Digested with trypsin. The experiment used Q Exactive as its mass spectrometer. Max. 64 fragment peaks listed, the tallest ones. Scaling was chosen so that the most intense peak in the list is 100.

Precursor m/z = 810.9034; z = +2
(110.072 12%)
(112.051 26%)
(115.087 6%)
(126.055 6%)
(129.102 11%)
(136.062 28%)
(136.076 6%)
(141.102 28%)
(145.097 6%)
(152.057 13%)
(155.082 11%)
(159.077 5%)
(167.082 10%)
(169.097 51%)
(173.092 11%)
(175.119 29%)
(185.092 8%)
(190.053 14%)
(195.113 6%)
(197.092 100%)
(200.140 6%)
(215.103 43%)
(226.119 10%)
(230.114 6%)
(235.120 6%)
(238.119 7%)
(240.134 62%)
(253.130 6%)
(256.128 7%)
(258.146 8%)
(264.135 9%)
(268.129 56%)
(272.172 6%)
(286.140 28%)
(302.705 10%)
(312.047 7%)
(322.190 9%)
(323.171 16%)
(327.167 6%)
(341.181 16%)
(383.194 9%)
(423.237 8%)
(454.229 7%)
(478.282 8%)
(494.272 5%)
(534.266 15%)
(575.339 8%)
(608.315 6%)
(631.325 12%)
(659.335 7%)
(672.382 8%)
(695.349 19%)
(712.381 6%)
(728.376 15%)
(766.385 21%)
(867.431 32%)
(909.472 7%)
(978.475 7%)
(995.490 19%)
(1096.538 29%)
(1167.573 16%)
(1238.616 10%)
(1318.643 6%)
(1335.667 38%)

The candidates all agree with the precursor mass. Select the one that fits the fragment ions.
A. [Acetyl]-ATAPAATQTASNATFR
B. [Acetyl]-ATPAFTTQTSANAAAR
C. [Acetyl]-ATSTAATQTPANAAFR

Candidate A, [Acetyl]-ATAPAATQTASNATFR. How many b and y ions does each candidate match? 17 for A, 4 for B and 3 for C.

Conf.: 0.99
Matched peaks:
175.119  y1
322.190  y2
423.237  y3
494.272  y4
608.315  y5
695.349  y6
766.385  y7
867.431  y8
995.490  y9
1096.538  y10
1167.573  y11
1238.616  y12
1335.667  y13
215.103  b2
286.140  b3
383.194  b4
454.229  b5
1318.643  y13-NH3
659.335  y13-H2O²⁺
197.092  b2-H2O
268.129  b3-H2O
258.146  a3
141.102  internal AP-CO
145.097  internal TA-CO
155.082  internal TA-H2O
159.077  internal AS
169.097  internal AP
173.092  internal TA
230.114  internal TQ
240.134  internal APA
341.181  internal TAPA